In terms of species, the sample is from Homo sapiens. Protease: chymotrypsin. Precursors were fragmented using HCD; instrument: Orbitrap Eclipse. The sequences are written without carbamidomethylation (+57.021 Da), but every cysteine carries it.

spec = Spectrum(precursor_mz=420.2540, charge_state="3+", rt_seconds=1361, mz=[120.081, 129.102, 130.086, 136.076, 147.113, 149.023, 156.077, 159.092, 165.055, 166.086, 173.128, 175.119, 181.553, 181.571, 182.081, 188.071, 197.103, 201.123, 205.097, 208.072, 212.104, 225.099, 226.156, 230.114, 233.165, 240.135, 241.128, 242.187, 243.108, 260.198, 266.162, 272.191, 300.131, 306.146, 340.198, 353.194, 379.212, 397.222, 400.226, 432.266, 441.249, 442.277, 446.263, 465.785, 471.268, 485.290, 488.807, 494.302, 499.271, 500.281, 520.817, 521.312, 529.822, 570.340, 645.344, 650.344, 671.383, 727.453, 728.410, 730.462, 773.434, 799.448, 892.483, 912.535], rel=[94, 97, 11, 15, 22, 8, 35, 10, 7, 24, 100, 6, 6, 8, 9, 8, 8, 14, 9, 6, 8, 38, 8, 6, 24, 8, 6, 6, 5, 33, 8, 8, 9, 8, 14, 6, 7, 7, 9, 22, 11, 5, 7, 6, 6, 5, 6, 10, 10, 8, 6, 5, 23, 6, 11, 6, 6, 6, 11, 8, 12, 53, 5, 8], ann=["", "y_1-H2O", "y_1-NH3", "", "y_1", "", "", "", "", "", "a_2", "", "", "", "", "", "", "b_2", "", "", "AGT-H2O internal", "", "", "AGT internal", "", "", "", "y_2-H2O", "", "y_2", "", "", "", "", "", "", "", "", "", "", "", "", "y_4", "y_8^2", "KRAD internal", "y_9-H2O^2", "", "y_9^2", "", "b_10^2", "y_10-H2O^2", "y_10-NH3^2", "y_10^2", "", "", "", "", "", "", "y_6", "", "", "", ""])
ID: SIAGTVKRADIK [99%]
Calculated mass: 1257.7405 Da | Matched intensity: 39% | Bond coverage: 7 of 11 | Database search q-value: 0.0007 | Residues whose order the peaks leave open: S1-I2, T5-V6, K7-R8, A9-D10